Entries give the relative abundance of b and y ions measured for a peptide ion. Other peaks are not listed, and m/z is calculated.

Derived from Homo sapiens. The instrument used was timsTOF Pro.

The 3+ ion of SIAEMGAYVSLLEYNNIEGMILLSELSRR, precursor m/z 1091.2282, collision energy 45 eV
m/z=272.1605; y=36; annotation=b3
m/z=401.2031; y=55; annotation=b4
m/z=487.2931; y=38; annotation=y8^2
m/z=532.2435; y=26; annotation=b5
m/z=589.2650; y=28; annotation=b6
m/z=637.8661; y=33; annotation=y11^2
m/z=660.3021; y=100; annotation=b7
m/z=702.3874; y=32; annotation=y12^2
m/z=758.9294; y=23; annotation=y13^2
m/z=823.3655; y=41; annotation=b8
m/z=872.9724; y=31; annotation=y15^2
m/z=922.4339; y=67; annotation=b9
m/z=954.5040; y=20; annotation=y16^2
m/z=1009.4659; y=37; annotation=b10
m/z=1019.0253; y=73; annotation=y17^2
m/z=1075.5674; y=55; annotation=y18^2
m/z=1122.5499; y=23; annotation=b11
m/z=1132.1094; y=30; annotation=y19^2
m/z=1175.6254; y=47; annotation=y20^2
m/z=1225.1595; y=96; annotation=y21^2
m/z=1235.6340; y=37; annotation=b12
m/z=1306.6913; y=26; annotation=y22^2
m/z=1370.7206; y=16; annotation=y24^2
m/z=1436.2408; y=28; annotation=y25^2
m/z=1500.7621; y=13; annotation=y26^2
m/z=1536.2806; y=21; annotation=y27^2

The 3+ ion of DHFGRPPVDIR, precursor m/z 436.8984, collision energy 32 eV
m/z=253.0931; y=56; annotation=b2
m/z=288.2030; y=80; annotation=y2
m/z=502.2984; y=89; annotation=y4
m/z=599.3511; y=59; annotation=y5
m/z=696.4039; y=54; annotation=y6
m/z=710.3369; y=100; annotation=b6

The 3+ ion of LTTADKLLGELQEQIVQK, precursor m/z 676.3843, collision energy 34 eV
m/z=275.1714; y=57; annotation=y2
m/z=372.7162; y=62; annotation=y6^2
m/z=578.3346; y=76; annotation=b11^2
m/z=615.3824; y=32; annotation=y5
m/z=642.3639; y=47; annotation=b12^2
m/z=743.4298; y=84; annotation=b7
m/z=744.4250; y=54; annotation=y6
m/z=856.4831; y=100; annotation=y15^2
m/z=872.4836; y=38; annotation=y7
m/z=907.0069; y=65; annotation=y16^2
m/z=985.5677; y=49; annotation=y8
m/z=1042.5779; y=64; annotation=b10
m/z=1114.6102; y=41; annotation=y9
m/z=1171.6317; y=33; annotation=y10
m/z=1397.7998; y=14; annotation=y12

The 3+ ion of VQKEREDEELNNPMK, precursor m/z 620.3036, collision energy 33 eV
m/z=375.2061; y=81; annotation=y3
m/z=489.2490; y=60; annotation=y4
m/z=628.8095; y=99; annotation=b10^2
m/z=685.8309; y=81; annotation=b11^2
m/z=752.3408; y=64; annotation=y12^2
m/z=816.3883; y=100; annotation=y13^2
m/z=845.4186; y=77; annotation=y7
m/z=880.4176; y=72; annotation=y14^2
m/z=1370.6547; y=8; annotation=b11

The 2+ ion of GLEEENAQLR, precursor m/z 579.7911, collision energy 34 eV
m/z=288.2030; y=69; annotation=y2
m/z=300.1554; y=50; annotation=b3
m/z=416.2616; y=69; annotation=y3
m/z=487.2987; y=42; annotation=y4
m/z=601.3416; y=100; annotation=y5
m/z=730.3842; y=26; annotation=y6
m/z=859.4268; y=20; annotation=y7
m/z=988.4694; y=59; annotation=y8

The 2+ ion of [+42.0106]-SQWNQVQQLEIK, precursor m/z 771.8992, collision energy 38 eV
m/z=260.1969; y=52; annotation=y2
m/z=389.2395; y=100; annotation=y3
m/z=444.1878; y=66; annotation=b3
m/z=502.3235; y=76; annotation=y4
m/z=558.2307; y=44; annotation=b4
m/z=630.3821; y=99; annotation=y5
m/z=686.2892; y=60; annotation=b5
m/z=758.4407; y=84; annotation=y6
m/z=785.3577; y=54; annotation=b6
m/z=857.5091; y=88; annotation=y7
m/z=985.5677; y=55; annotation=y8
m/z=1099.6106; y=41; annotation=y9
m/z=1413.7485; y=59; annotation=y11

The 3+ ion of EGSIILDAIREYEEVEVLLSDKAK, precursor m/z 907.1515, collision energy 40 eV
m/z=387.1874; y=32; annotation=b4
m/z=500.2715; y=53; annotation=b5
m/z=548.3038; y=45; annotation=y5
m/z=551.3293; y=56; annotation=y10^2
m/z=615.8506; y=54; annotation=y11^2
m/z=661.3879; y=22; annotation=y6
m/z=745.3803; y=49; annotation=b13^2
m/z=774.4720; y=13; annotation=y7
m/z=809.9016; y=48; annotation=b14^2
m/z=859.4358; y=50; annotation=b15^2
m/z=873.5404; y=37; annotation=y8
m/z=923.9571; y=25; annotation=b16^2
m/z=961.0175; y=33; annotation=y16^2
m/z=973.4913; y=42; annotation=b17^2
m/z=996.5360; y=52; annotation=y17^2
m/z=1002.5830; y=29; annotation=y9
m/z=1054.0496; y=19; annotation=y18^2
m/z=1068.6047; y=26; annotation=b10
m/z=1110.5916; y=50; annotation=y19^2
m/z=1130.0914; y=56; annotation=b20^2
m/z=1167.1335; y=100; annotation=y20^2
m/z=1197.6473; y=20; annotation=b11
m/z=1287.1709; y=32; annotation=b23^2

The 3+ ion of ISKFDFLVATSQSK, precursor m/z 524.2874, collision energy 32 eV
m/z=362.2034; y=90; annotation=y3
m/z=550.2831; y=76; annotation=y5
m/z=591.3137; y=63; annotation=b5
m/z=621.3203; y=100; annotation=y6
m/z=720.3887; y=82; annotation=y7
m/z=738.3821; y=46; annotation=b6
m/z=851.4662; y=81; annotation=b7
m/z=1095.5681; y=35; annotation=y10

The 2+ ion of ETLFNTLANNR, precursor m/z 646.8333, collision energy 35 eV
m/z=231.0975; y=38; annotation=b2
m/z=344.1816; y=37; annotation=b3
m/z=474.2419; y=48; annotation=y4
m/z=587.3260; y=55; annotation=y5
m/z=688.3737; y=56; annotation=y6
m/z=802.4166; y=20; annotation=y7
m/z=949.4850; y=100; annotation=y8

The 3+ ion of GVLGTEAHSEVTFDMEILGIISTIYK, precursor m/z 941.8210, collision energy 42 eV
m/z=524.3079; y=69; annotation=y4
m/z=591.2935; y=65; annotation=b12^2
m/z=611.3399; y=65; annotation=y5
m/z=722.3412; y=92; annotation=b14^2
m/z=787.8614; y=91; annotation=b15^2
m/z=837.5081; y=39; annotation=y7
m/z=894.5295; y=67; annotation=y8
m/z=921.9997; y=100; annotation=y16^2
m/z=993.9775; y=73; annotation=b19^2
m/z=1007.6136; y=45; annotation=y9
m/z=1080.5320; y=59; annotation=b11
m/z=1249.7402; y=39; annotation=y11
m/z=1703.7582; y=20; annotation=b16

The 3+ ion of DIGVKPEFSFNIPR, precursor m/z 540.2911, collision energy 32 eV
m/z=499.2987; y=50; annotation=y4
m/z=553.7851; y=100; annotation=y9^2
m/z=646.3671; y=40; annotation=y5
m/z=695.8775; y=46; annotation=y12^2
m/z=733.3992; y=20; annotation=y6
m/z=739.3985; y=57; annotation=b7
m/z=880.4676; y=49; annotation=y7
m/z=973.4989; y=68; annotation=b9
m/z=1009.5101; y=6; annotation=y8
m/z=1106.5629; y=52; annotation=y9
m/z=1234.6578; y=30; annotation=y10

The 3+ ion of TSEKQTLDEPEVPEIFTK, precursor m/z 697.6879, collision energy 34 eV
m/z=367.7078; y=100; annotation=y6^2
m/z=395.2289; y=56; annotation=y3
m/z=446.2245; y=46; annotation=b4
m/z=508.3130; y=74; annotation=y4
m/z=530.2897; y=83; annotation=y9^2
m/z=637.3555; y=76; annotation=y5
m/z=675.3308; y=42; annotation=b6
m/z=734.4083; y=81; annotation=y6
m/z=788.4149; y=57; annotation=b7
m/z=833.4767; y=43; annotation=y7
m/z=903.4418; y=41; annotation=b8
m/z=962.5193; y=83; annotation=y8
m/z=1032.4844; y=35; annotation=b9
m/z=1059.5721; y=93; annotation=y9